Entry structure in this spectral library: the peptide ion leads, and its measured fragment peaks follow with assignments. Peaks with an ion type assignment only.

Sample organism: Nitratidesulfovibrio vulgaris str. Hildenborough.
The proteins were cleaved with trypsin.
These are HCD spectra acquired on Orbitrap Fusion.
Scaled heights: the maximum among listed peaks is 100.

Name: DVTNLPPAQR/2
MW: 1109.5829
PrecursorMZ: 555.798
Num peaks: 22
175.120 2 y1
187.109 17 a2
198.088 4 int TN-H2O
201.124 1 int VT
215.104 15 b2
216.099 14 int TN
228.135 1 int NL
284.665 8 y5^2+
298.141 4 b3-H2O
316.152 4 b3
329.184 1 int TNL
412.185 7 b4-H2O
430.195 6 b4
471.270 10 y4
526.256 1 b5-NH3
543.280 6 b5
551.296 4 y5-NH3
568.323 100 y5
681.405 9 y6
795.448 10 y7
879.476 2 y8-NH3
896.501 10 y8
Estimated confidence: secure

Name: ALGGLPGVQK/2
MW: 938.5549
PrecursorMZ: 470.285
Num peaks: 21
129.103 4 y1-H2O
130.087 4 y1-NH3
147.113 5 y1
155.082 3 int PG
157.134 100 a2
185.129 27 b2
228.135 8 int VQ
254.152 9 int PGV
257.162 9 y2-H2O
258.147 14 y2-NH3
264.662 4 y5^2+
271.178 8 a4
275.173 13 y2
299.171 8 b4
374.240 3 y3
382.210 18 int PGVQ
431.262 4 y4
528.317 91 y5
641.400 4 y6
698.422 4 y7
755.445 65 y8
Estimated confidence: secure